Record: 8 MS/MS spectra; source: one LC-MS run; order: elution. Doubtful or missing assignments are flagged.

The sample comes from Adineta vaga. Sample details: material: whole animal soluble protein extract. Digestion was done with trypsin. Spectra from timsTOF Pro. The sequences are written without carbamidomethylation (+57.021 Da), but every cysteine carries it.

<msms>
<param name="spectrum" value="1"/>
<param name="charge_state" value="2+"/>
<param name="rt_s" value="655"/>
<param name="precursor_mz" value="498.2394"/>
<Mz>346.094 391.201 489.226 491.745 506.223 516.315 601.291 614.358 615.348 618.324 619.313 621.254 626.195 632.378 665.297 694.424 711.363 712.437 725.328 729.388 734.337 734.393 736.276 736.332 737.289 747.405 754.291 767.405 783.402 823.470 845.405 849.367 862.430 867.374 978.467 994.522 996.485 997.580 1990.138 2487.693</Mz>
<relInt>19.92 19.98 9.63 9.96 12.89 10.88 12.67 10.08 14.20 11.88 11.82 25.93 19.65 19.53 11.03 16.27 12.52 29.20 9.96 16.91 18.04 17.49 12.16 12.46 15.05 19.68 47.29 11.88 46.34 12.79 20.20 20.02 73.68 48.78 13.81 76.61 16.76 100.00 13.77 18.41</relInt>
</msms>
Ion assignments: 862.430: b(7) | 867.374: y(7) | 754.291: y(6) | 845.405: b(7)-NH3 | 849.367: y(7)-H2O | 391.201: int. KFD | 747.405: b(6) | 626.195: y(5) | 632.378: b(5) | 729.388: b(6)-H2O | 615.348: b(5)-NH3 | 506.223: int. KFDD | 736.276: y(6)-H2O
Putative peptide: KIKFDDDD, probability 0.99

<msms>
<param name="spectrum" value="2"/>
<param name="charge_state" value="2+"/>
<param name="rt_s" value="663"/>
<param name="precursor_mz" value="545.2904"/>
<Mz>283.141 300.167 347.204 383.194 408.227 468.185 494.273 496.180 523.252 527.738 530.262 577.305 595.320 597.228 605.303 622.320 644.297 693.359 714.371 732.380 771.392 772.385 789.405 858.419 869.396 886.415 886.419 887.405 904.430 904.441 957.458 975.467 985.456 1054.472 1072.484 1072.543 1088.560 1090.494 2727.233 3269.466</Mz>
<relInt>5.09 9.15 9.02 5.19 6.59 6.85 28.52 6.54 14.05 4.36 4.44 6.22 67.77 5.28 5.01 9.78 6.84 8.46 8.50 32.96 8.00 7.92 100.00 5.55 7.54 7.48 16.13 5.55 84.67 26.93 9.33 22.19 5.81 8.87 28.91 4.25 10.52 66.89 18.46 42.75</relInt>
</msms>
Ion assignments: 523.252: y(4) | 622.320: y(5) | 300.167: b(3) | 693.359: y(6) | 408.227: y(3) | 283.141: b(3)-NH3
Putative peptide: GKNPAVDFNK, probability 0.90

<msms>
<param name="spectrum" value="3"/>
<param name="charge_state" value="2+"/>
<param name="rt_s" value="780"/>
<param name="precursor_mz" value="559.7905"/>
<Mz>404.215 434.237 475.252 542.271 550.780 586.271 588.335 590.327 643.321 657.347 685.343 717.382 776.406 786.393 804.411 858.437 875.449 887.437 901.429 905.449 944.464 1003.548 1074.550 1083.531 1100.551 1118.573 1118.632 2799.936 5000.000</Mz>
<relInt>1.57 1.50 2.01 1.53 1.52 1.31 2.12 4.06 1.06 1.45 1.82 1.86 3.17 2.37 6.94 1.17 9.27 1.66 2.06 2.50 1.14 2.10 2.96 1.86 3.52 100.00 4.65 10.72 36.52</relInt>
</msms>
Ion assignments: 1118.573: p | 590.327: y(6) | 776.406: y(7) | 905.449: y(8) | 786.393: b(7) | 685.343: b(6) | 887.437: b(8) | 550.780: p-H2O++ | 434.237: y(4) | 657.347: a(6) | 586.271: b(5) | 944.464: b(9)
Putative peptide: GREWGVTTGR, probability 0.90

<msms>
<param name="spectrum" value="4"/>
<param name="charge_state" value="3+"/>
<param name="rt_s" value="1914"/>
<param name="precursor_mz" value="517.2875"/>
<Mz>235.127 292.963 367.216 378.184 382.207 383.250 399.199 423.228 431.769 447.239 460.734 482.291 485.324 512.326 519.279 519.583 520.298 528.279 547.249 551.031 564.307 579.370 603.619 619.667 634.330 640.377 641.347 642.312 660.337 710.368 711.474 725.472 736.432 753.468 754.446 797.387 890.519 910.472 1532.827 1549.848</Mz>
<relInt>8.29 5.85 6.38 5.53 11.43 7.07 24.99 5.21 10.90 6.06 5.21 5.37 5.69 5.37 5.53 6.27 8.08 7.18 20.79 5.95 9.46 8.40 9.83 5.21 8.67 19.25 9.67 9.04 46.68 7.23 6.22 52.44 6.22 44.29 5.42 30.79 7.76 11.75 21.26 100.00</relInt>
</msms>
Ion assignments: 1549.848: p | 725.472: a(6) | 660.337: y(5) | 753.468: b(6) | 797.387: y(6) | 399.199: y(6)++ | 547.249: y(4) | 640.377: b(5) | 910.472: y(7) | 382.207: b(3)-NH3 | 642.312: y(5)-H2O | 890.519: b(7) | 710.368: y(11)-NH3++ | 736.432: b(6)-NH3 | 512.326: b(4)
Putative peptide: IRELQLHIDQER, probability 0.90

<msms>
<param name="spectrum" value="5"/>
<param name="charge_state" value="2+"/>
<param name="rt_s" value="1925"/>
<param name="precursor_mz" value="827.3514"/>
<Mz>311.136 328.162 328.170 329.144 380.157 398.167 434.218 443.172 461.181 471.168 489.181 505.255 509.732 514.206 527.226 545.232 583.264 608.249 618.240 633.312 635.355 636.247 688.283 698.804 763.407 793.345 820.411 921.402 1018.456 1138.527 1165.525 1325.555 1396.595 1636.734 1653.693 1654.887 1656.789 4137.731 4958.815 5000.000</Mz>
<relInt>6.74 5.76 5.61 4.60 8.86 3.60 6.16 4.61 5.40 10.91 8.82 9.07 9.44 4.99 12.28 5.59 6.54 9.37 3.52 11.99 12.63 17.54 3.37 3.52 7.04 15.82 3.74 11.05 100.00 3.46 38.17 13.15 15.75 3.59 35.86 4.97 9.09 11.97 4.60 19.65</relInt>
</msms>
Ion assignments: 1018.456: y(8) | 1165.525: y(9) | 1653.693: p | 636.247: b(5) | 793.345: y(6) | 1396.595: y(11) | 1325.555: y(10) | 633.312: y(5) | 921.402: y(7) | 471.168: b(4)-H2O | 509.732: y(8)++ | 608.249: a(5) | 505.255: y(4) | 489.181: b(4) | 311.136: b(3)-H2O | 583.264: y(9)++ | 434.218: y(3) | 461.181: a(4) | 514.206: int. PQCQ | 329.144: b(3) | 698.804: y(11)++ | 618.240: b(5)-H2O
Putative peptide: EQACFPQCQAMQR, probability 0.99

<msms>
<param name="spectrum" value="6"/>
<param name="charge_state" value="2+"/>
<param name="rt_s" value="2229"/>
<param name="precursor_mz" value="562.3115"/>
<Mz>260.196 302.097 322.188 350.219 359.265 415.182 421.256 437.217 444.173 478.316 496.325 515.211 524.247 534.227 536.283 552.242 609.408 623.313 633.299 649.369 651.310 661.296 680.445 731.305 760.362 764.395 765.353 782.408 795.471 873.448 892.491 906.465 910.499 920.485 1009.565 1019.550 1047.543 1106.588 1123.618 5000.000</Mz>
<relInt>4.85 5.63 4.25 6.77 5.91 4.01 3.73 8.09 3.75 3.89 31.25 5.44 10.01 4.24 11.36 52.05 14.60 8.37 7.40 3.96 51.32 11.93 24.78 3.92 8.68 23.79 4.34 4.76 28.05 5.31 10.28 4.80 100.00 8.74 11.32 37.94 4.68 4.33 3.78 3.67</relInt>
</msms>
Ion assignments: 910.499: y(8) | 496.325: y(4) | 795.471: y(7) | 680.445: y(6) | 609.408: y(5) | 1009.565: y(9) | 892.491: y(8)-H2O | 437.217: int. DAIH | 350.219: int. IHV | 359.265: y(3) | 302.097: int. DDA | 515.211: b(5) | 260.196: y(2) | 765.353: b(7) | 322.188: int. AIH | 415.182: int. DDAI | 478.316: y(4)-H2O | 1123.618: p | 444.173: b(4) | 421.256: int. AIHV
Putative peptide: NVDDAIHVLK, probability 0.99

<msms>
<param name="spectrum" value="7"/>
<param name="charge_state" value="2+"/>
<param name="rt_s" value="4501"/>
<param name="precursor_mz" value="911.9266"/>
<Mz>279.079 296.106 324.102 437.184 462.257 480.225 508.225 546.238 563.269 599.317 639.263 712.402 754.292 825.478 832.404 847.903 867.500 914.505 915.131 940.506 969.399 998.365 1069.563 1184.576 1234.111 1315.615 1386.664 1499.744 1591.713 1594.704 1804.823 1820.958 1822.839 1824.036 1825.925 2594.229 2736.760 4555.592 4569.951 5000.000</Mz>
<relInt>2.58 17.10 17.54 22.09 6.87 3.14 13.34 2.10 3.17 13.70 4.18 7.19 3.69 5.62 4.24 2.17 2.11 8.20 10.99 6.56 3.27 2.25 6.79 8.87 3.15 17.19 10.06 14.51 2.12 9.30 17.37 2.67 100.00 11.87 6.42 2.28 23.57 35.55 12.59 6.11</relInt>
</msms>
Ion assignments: 1822.839: p | 437.184: b(3) | 324.102: b(2) | 1315.615: y(11) | 296.106: a(2) | 1499.744: y(13) | 599.317: y(5) | 508.225: b(4) | 1386.664: y(12) | 1184.576: y(10) | 712.402: y(6) | 462.257: y(4) | 1069.563: y(9) | 940.506: y(8) | 825.478: y(7) | 639.263: b(5) | 754.292: b(6) | 480.225: a(4) | 998.365: b(8)
Putative peptide: CYLAMDEDLLHDLSK, probability 0.99

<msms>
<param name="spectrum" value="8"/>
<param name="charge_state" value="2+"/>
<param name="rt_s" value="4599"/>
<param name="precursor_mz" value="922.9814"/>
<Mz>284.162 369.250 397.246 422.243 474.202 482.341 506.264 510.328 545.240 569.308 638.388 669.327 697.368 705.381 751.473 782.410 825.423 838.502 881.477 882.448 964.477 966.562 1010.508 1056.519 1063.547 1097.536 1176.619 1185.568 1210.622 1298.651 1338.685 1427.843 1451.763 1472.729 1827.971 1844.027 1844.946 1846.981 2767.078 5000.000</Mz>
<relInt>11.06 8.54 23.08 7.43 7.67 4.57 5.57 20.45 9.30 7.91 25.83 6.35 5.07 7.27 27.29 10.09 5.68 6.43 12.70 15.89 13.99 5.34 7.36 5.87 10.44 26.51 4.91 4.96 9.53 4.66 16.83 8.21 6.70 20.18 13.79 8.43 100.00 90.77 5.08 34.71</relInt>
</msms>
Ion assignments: 1844.946: p | 964.477: y(9) | 881.477: b(7) | 1063.547: y(10) | 782.410: b(6) | 669.327: b(5) | 506.264: b(4)
Putative peptide: YKDVYLVSILNDMSGK, probability 0.45; alternatively YKDVYLVSLLNDMSGK, probability 0.45
The sequence fits with Ile and with Leu.
Probable co-eluting peptide: YYFAIETSYGTTADLK (2+, m/z 921.96): 474.202: b(3) | 545.240: b(4) | 705.381: y(7) | 1056.519: y(10) | 1185.568: y(11) | 1298.651: y(12)